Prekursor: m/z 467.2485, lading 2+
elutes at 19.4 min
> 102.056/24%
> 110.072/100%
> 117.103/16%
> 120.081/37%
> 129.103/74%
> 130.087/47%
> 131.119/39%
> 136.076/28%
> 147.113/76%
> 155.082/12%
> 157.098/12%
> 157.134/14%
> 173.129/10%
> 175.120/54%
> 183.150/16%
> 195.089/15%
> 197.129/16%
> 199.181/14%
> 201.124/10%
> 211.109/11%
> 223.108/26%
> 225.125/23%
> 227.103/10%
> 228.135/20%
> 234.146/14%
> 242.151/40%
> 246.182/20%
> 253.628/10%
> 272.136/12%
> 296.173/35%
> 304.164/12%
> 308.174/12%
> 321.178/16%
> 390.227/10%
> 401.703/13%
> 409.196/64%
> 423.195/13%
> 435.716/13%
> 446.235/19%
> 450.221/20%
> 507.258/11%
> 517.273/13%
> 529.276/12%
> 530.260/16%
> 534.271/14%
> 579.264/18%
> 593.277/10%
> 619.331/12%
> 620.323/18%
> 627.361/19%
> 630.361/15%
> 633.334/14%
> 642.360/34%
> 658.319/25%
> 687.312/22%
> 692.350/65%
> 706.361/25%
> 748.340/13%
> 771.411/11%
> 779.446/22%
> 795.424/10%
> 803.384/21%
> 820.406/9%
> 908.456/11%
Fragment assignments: imm. E (102.056); y1-H2O (129.103); y1-NH3 (130.087); y1 (147.113); b2-NH3 (225.125); y2 (234.146); b2 (242.151); y3 (321.178); y7-H2O 2+ (401.703); y4 (450.221); y5 (579.264); y6 (692.350); y7-NH3 (803.384); y7 (820.406)
Sequences that fit:
  LQIEESSK [0.90]
Modifications: none
Elemental formula: C39H68N10O16
Calculated monoisotopic mass: 932.4815 Da
Cleavages seen: 7 of 7
Residues the ladder does not order: none

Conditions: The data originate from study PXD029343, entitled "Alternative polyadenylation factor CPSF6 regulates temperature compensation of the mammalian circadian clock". The sample comes from Homo sapiens. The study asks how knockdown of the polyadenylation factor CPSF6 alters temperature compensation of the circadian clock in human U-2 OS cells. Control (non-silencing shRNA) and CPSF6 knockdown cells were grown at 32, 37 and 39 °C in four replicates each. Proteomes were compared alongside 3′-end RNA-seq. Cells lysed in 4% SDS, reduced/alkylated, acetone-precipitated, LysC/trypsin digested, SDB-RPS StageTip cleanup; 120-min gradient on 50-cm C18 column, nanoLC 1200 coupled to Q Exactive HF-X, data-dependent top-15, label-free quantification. Conditions of this sample: strain: U-2 OS; material: cells. The protease used was trypsin. Fragment ions were generated by HCD.